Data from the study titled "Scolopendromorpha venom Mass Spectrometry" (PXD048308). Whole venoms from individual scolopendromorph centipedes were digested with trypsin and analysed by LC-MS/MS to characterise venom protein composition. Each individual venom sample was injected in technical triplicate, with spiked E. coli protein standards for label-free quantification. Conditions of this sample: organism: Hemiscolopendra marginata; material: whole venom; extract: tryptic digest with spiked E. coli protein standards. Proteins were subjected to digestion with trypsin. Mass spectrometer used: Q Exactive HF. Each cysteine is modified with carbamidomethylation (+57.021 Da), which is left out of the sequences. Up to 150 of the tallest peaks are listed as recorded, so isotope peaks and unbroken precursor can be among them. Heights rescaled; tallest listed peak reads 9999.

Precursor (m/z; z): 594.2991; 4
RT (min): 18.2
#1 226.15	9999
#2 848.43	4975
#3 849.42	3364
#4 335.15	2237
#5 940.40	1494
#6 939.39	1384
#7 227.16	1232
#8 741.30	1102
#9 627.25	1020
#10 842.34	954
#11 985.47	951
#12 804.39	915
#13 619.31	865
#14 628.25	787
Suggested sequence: GRIEYTQHPKPKPTNYECR
P(correct): 90%
Precursor mass error: +1.1 ppm
Intensity explained: 86%
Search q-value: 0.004
Protein match: SLPTX15 (A0A646QEE0)
Precursor neutral mass: 2373.167 Da
Order not shown by the fragments: G1-Y5, T6-Q7, P9-K12, Y16-E17, C18-R19
Fragment matches: 226.15 int. PK, 227.16 int. PK M+1, 335.15 y2, 619.31 b5, 627.25 y4, 628.25 y4 M+1, 741.30 y5, 842.34 y6, 848.43 b7, 939.39 y7, 940.40 y7 M+1, 985.47 b8